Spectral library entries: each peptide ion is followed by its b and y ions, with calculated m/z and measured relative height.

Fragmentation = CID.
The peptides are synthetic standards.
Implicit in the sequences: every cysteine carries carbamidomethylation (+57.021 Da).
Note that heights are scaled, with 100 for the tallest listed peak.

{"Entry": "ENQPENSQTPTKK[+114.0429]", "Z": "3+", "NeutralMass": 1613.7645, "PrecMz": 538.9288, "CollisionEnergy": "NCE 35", "m_z": [294.179, 344.703, 372.151, 452.248, 509.270, 573.791, 587.351, 622.318, 677.815, 686.347, 688.399], "int": [3, 2, 2, 5, 2, 2, 7, 100, 4, 4, 3], "ann": ["y4++", "y5++", "b3", "y7++", "y8++", "y9++", "y4", "y10++", "b12++", "y11++", "y5"]}

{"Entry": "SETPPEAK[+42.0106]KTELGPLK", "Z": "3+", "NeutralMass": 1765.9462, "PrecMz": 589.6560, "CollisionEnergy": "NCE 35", "m_z": [217.082, 318.130, 414.271, 505.761, 512.235, 527.355, 528.327, 563.845, 656.398, 676.893, 725.419, 757.445, 775.943, 810.928, 1010.515], "int": [10, 7, 3, 3, 100, 3, 2, 8, 1, 17, 79, 1, 84, 2, 1], "ann": ["b2", "b3", "y4", "b9++", "b5", "y5", "y9++", "y10++", "y6", "y12++", "y13++", "y7", "y14++", "b15++", "b9"]}

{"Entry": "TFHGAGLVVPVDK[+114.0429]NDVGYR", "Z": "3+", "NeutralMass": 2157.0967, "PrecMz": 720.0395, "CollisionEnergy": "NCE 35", "m_z": [338.182, 386.182, 392.211, 395.204, 441.745, 443.204, 483.244, 490.272, 494.272, 514.241, 539.806, 540.757, 571.262, 590.291, 597.319, 609.299, 638.818, 684.346, 688.352, 723.342, 737.886, 775.410, 783.415, 794.428, 822.939, 832.923, 858.457, 882.483, 886.968, 955.498, 965.480, 979.536, 992.500, 1078.604, 1080.507, 1179.575, 1193.631, 1276.628], "int": [1, 4, 2, 7, 2, 1, 6, 2, 12, 3, 1, 5, 2, 2, 2, 5, 100, 8, 17, 2, 2, 2, 25, 2, 3, 4, 3, 45, 16, 9, 6, 2, 2, 3, 7, 2, 2, 13], "ann": ["y2", "b3", "b8++", "y3", "b9++", "b4", "y7++", "b10++", "y4", "b5", "b11++", "y8++", "b6", "y9++", "b12++", "y5", "y10++", "b7", "y11++", "y6", "y12++", "b14++", "b8", "y13++", "y14++", "b15++", "y15++", "b9", "y16++", "y17++", "y7", "b10", "b18++", "b11", "y8", "y9", "b12", "y10"]}

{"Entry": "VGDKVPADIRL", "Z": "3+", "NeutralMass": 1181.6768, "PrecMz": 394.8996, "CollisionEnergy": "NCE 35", "m_z": [157.097, 258.661, 288.203, 298.674, 334.192, 342.706, 400.219, 401.287, 456.287, 499.287, 513.801, 516.314, 526.298, 542.311, 587.351, 684.404, 783.472], "int": [5, 1, 3, 5, 5, 32, 7, 13, 4, 15, 26, 16, 2, 100, 4, 15, 3], "ann": ["b2", "y4++", "y2", "b6++", "b7++", "y6++", "b4", "y3", "y8++", "b5", "y9++", "y4", "b10++", "y10++", "y5", "y6", "y7"]}

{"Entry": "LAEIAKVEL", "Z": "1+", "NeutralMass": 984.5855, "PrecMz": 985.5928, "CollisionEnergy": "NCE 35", "m_z": [314.171, 427.255, 488.308, 498.292, 559.345, 626.387, 672.429, 725.456, 801.472, 854.498, 872.509], "int": [6, 6, 8, 17, 6, 14, 4, 100, 3, 53, 6], "ann": ["b3", "b4", "y4", "b5", "y5", "b6", "y6", "b7", "y7", "b8", "y8"]}

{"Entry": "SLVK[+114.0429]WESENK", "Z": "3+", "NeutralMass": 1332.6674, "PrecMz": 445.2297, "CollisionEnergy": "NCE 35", "m_z": [201.123, 261.156, 271.668, 300.192, 303.640, 364.708, 390.198, 396.680, 429.229, 477.230, 517.749, 537.267, 542.330, 567.283, 606.273, 623.825, 728.409, 792.352], "int": [18, 4, 3, 6, 1, 5, 2, 7, 11, 18, 19, 1, 4, 100, 6, 2, 2, 3], "ann": ["b2", "y2", "b4++", "b3", "y5++", "b5++", "y3", "y6++", "b6++", "y4", "y7++", "b8++", "b4", "y8++", "y5", "y9++", "b5", "y6"]}

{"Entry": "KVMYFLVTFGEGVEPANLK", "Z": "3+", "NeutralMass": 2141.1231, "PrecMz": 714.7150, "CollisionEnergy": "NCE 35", "m_z": [228.171, 260.197, 271.668, 359.211, 374.240, 385.724, 391.717, 414.235, 441.251, 445.277, 478.756, 491.775, 507.267, 522.274, 542.330, 565.309, 580.801, 593.820, 631.325, 658.341, 669.343, 671.372, 680.859, 686.852, 736.386, 737.401, 770.441, 782.427, 800.908, 810.935, 827.462, 849.434, 881.495, 884.953, 892.467, 941.974, 956.505, 957.987, 982.543, 998.516, 1007.521, 1013.526, 1129.611, 1160.595, 1186.633, 1315.676, 1372.697], "int": [1, 2, 1, 3, 4, 3, 1, 3, 2, 4, 2, 3, 4, 6, 75, 2, 11, 8, 22, 30, 18, 91, 11, 53, 37, 7, 20, 10, 100, 9, 40, 6, 31, 6, 9, 16, 9, 14, 9, 20, 3, 15, 7, 2, 4, 3, 5], "ann": ["b2", "y2", "y5++", "b3", "y3", "y7++", "b6++", "y8++", "b7++", "y4", "y9++", "b8++", "y10++", "b4", "y5", "b9++", "y11++", "b10++", "y12++", "b11++", "b5", "y6", "y13++", "b12++", "b13++", "y14++", "y7", "b6", "b14++", "y15++", "y8", "b15++", "b7", "b16++", "y16++", "b17++", "y9", "y17++", "b8", "b18++", "y18++", "y10", "b9", "y11", "b10", "b11", "b12"]}

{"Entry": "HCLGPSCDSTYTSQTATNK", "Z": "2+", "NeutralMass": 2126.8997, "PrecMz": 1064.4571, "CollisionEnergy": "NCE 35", "m_z": [298.097, 362.203, 411.181, 433.241, 468.202, 534.288, 565.255, 652.287, 658.802, 662.347, 733.787, 738.817, 749.379, 782.333, 797.817, 812.318, 830.860, 848.341, 850.427, 859.370, 883.859, 915.912, 927.345, 934.383, 991.404, 995.928, 1013.490, 1014.377, 1114.537, 1115.424, 1201.570, 1278.488, 1316.596, 1379.536, 1466.568, 1476.627, 1563.659, 1594.626, 1660.712, 1695.674, 1717.733, 1766.711, 1830.817, 1867.759, 1981.802, 1990.848], "int": [3, 11, 13, 14, 17, 16, 4, 7, 2, 10, 4, 1, 36, 3, 2, 17, 14, 7, 52, 38, 2, 17, 83, 2, 4, 66, 24, 25, 19, 20, 100, 40, 27, 24, 21, 11, 7, 18, 41, 18, 83, 24, 62, 8, 3, 6], "ann": ["b2", "y3", "b3", "y4", "b4", "y5", "b5", "b6", "y12++", "y6", "b13++", "y13++", "y7", "y14++", "b14++", "b7", "y15++", "b15++", "y8", "y16++", "b16++", "y17++", "b8", "b17++", "b18++", "y18++", "y9", "b9", "y10", "b10", "y11", "b11", "y12", "b12", "b13", "y13", "y14", "b14", "y15", "b15", "y16", "b16", "y17", "b17", "b18", "y18"]}

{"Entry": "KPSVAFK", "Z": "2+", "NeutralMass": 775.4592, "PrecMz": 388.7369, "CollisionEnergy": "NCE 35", "m_z": [147.113, 226.155, 242.150, 276.163, 294.181, 324.689, 365.218, 483.293, 551.319, 630.361, 648.372], "int": [9, 4, 2, 4, 24, 15, 4, 9, 11, 17, 100], "ann": ["y1", "b2", "b5++", "y5++", "y2", "y6++", "y3", "b5", "y5", "b6", "y6"]}

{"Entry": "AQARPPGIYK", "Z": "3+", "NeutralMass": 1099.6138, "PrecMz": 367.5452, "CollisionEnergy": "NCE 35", "m_z": [200.103, 337.697, 415.748, 451.266, 477.761, 515.296], "int": [10, 4, 5, 100, 2, 3], "ann": ["b2", "y6++", "y7++", "y8++", "b9++", "y9++"]}

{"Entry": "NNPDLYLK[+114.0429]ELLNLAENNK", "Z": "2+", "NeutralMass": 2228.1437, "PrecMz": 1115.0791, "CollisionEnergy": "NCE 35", "m_z": [326.146, 375.199, 441.173, 504.241, 514.790, 554.257, 575.278, 601.296, 657.838, 688.362, 700.381, 714.380, 717.320, 802.405, 827.944, 830.404, 838.454, 863.462, 894.996, 915.489, 927.983, 952.510, 985.005, 1001.036, 1028.573, 1042.026, 1058.058, 1072.542, 1157.616, 1201.585, 1314.669, 1399.754, 1427.753, 1512.838, 1541.796, 1654.880, 1675.901, 1725.917, 1788.985, 1854.960, 1904.012, 1969.003], "int": [2, 9, 4, 15, 28, 7, 22, 1, 1, 24, 15, 17, 10, 66, 2, 24, 7, 2, 7, 38, 32, 4, 8, 48, 26, 4, 99, 27, 28, 8, 20, 100, 27, 22, 7, 10, 15, 12, 5, 7, 1, 4], "ann": ["b3", "y3", "b4", "y4", "y9++", "b5", "y5", "b9++", "b10++", "y6", "y11++", "b11++", "b6", "y7", "b13++", "b7", "y13++", "b14++", "y14++", "y8", "b15++", "y15++", "b16++", "y16++", "y9", "b17++", "y17++", "b8", "y10", "b9", "b10", "y11", "b11", "y12", "b12", "b13", "y13", "b14", "y14", "b15", "y15", "b16"]}

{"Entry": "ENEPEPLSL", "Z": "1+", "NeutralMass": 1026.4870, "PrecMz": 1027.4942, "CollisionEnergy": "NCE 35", "m_z": [373.135, 429.271, 470.188, 558.313, 599.231, 655.366, 696.284, 784.409, 809.368, 896.400, 898.452], "int": [3, 58, 1, 1, 14, 100, 2, 11, 64, 57, 1], "ann": ["b3", "y4", "b4", "y5", "b5", "y6", "b6", "y7", "b7", "b8", "y8"]}

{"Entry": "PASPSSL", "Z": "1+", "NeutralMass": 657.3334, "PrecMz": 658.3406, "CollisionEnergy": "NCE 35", "m_z": [219.134, 256.129, 306.166, 353.182, 403.219, 440.214, 490.251, 527.246, 561.288], "int": [2, 3, 3, 3, 100, 5, 46, 20, 2], "ann": ["y2", "b3", "y3", "b4", "y4", "b5", "y5", "b6", "y6"]}